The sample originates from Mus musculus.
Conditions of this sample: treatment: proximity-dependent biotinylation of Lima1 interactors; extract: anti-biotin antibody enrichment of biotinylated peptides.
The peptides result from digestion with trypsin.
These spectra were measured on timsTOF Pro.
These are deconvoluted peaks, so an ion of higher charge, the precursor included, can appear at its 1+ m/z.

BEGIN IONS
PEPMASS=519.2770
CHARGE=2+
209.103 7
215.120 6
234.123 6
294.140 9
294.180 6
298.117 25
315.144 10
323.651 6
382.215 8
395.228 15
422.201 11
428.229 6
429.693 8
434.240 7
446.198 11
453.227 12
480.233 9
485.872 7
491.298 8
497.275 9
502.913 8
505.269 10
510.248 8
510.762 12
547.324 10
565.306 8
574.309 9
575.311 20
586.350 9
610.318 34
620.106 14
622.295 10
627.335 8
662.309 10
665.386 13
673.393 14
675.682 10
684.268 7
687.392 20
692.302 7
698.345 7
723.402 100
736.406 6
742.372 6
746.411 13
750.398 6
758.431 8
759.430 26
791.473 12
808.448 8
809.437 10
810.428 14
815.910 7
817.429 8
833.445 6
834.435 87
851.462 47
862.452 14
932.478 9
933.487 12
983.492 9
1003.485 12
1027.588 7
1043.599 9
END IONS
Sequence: WQINTTFK (confidence 0.99)
Molecular formula: C49H72N12O13
Calculated mass: 1036.5342 Da
Share of listed intensity explained: 40%
Source protein: tRNA (guanine(6)-N(2))-methyltransferase THUMP3 (Thumpd3, P97770)
Protein positions: 135-142
Precursor neutral mass: 1036.539 Da
Peptide ends: one end was not made by the enzyme
Peak annotations: 294.180 y2; 395.228 y3; 610.318 y5; 723.402 y6; 851.462 y7; 315.144 b2; 428.229 b3; 833.445 y7-H2O; 834.435 y7-NH3; 298.117 b2-NH3; 510.762 parent-NH3 2+